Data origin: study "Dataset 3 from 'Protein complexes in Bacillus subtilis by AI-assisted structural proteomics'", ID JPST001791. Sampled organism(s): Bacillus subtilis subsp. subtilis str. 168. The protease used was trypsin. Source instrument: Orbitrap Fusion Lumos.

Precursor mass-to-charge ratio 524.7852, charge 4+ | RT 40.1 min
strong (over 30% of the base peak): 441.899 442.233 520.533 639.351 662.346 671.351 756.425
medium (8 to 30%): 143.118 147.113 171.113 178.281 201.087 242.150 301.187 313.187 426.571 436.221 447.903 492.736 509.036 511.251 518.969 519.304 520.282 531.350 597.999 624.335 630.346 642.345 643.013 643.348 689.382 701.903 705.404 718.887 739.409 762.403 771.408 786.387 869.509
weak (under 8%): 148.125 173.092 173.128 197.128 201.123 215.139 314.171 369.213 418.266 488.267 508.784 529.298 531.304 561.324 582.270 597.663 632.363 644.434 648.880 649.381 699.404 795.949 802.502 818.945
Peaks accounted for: 143.118 is int. GL-CO, 147.113 is y1, 171.113 is int. GL, 173.092 is int. AE-CO, 173.128 is int. IS-CO, 201.087 is int. AE, 201.123 is int. IS, 242.150 is b3, 301.187 is y3, 313.187 is b4, 314.171 is int. LAE, 369.213 is int. SLPA, 436.221 is y9-H2O^2, 442.233 is b5, 447.903 is y13^3, 508.784 is p-CH4SO^4, 509.036 is p-CH4SO^4 M+1, 520.282 is p-H2O^4, 520.533 is p-NH3^4, 531.304 is b11-H2O^2, 624.335 is b7-H2O, 639.351 is y13-CH4SO^2, 642.345 is b7, 662.346 is y13-H2O^2, 671.351 is y13^2, 718.887 is y14-H2O^2, 739.409 is y15-CH4SO^2, 762.403 is y15-H2O^2, 771.408 is y15^2, 818.945 is y16-H2O^2
Sequence: AGLAEISLPARQPGSSIM[Oxidation]PGK [90%]
Modifications: oxidation on M18; Calculated monoisotopic mass: 2095.1096 Da; Share of listed intensity explained: 60%; Bond coverage: 8 of 20; From protein: Aspartate ammonia-lyase (ansB, P26899); Location: 307-327